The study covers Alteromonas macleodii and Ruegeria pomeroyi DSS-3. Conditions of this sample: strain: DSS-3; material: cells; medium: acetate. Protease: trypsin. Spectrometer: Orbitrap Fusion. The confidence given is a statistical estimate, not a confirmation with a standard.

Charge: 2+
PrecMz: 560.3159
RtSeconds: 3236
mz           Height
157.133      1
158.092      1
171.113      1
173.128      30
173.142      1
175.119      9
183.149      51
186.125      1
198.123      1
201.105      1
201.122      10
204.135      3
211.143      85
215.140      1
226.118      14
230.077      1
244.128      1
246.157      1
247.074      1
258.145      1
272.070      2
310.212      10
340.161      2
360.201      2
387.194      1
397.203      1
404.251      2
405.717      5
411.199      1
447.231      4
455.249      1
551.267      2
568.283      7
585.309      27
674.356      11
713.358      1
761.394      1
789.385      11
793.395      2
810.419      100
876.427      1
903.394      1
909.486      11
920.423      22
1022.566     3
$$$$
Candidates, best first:
  PLVPQPQNAR (confidence 0.99)
Calculated monoisotopic mass: 1118.6196 Da
Matched intensity: 75%
Protein: Uncharacterized protein (SPOA0395, Q5LKI6)
Organism: Ruegeria pomeroyi
Observed mass: 1118.617 Da
Residues whose order the peaks leave open: P6-Q7
Peak labels:
158.09  y1-NH3
175.12  y1
183.15  a2
198.12  internal PQ-CO
211.14  b2
226.12  internal PQ
246.16  y2
310.21  b3
340.16  internal PQN
360.20  y3
397.20  y7-NH3 2+
405.72  y7 2+
411.20  internal PQNA
455.25  y8 2+
568.28  y5-NH3
585.31  y5
713.36  y6
793.40  y7-NH3
810.42  y7
909.49  y8
1022.57  y9
Apparently also in the isolation window: TVMDINGTNR [z=2] - b2 201.12, y4 447.23, y6 674.36, y7 789.39, y8 920.42